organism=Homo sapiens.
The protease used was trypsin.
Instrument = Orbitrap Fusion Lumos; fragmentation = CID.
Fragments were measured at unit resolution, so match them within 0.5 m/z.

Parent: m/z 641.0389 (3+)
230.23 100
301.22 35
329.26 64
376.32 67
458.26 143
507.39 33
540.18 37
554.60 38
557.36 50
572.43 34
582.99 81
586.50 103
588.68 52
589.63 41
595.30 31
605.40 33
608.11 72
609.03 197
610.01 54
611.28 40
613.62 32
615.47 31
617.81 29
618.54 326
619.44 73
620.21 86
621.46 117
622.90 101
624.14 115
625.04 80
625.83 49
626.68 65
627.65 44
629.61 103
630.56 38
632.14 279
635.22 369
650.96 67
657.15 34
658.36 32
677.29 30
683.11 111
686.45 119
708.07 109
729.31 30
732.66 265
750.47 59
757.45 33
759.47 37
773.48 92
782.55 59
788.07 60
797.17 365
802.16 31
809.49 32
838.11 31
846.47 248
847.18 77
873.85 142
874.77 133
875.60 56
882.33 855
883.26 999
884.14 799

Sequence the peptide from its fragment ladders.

Since the precursor at m/z 641.0389 has charge 3+, its neutral mass is 1920.095 Da.

The y ions, taken from the C-terminus, build up from water plus a proton (19.018):
y1 376.32: +357.30 = K(+229.16)
y2 507.39: +131.07 = M
y3 621.46: +114.07 = N
y4 750.47: +129.01 = E
From the final y ion to the full peptide (MH+): 1170.63 = a gap, left open

b series | from N-terminus | start H+ (1.007):
b1 329.26: +328.25 = V with the terminal +229.16
b2 458.26: +129.00 = E
b3 557.36: +99.10 = V
b4 686.45: +129.09 = E
b5 757.45: +71.00 = A

Given the precursor mass, the b ion at 757.45 and the y ion at 750.47 break bonds that are 414.19 apart: a gap that may be G + K(+229.16) (this step gives no order)

These singly charged ions give only part of the sequence: (+229.16)-VEVEA(414.19 Da)ENMK(+229.16).

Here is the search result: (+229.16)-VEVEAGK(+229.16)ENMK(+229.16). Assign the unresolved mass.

The gap of 414.19 is GK(+229.16), calculated 414.279.
The whole peptide comes to 1920.096 Da, against 1920.095 measured.

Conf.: 99%
Fragment matches:
  376.32 y1
  507.39 y2
  621.46 y3
  750.47 y4
  554.60 y5^2
  582.99 y6^2
  618.54 y7^2
  683.11 y8^2
  732.66 y9^2
  797.17 y10^2
  329.26 b1
  458.26 b2
  557.36 b3
  686.45 b4
  757.45 b5
  586.50 b7^2
  650.96 b8^2
  708.07 b9^2
  773.48 b10^2
  301.22 a1
  635.22 precursor-H2O^3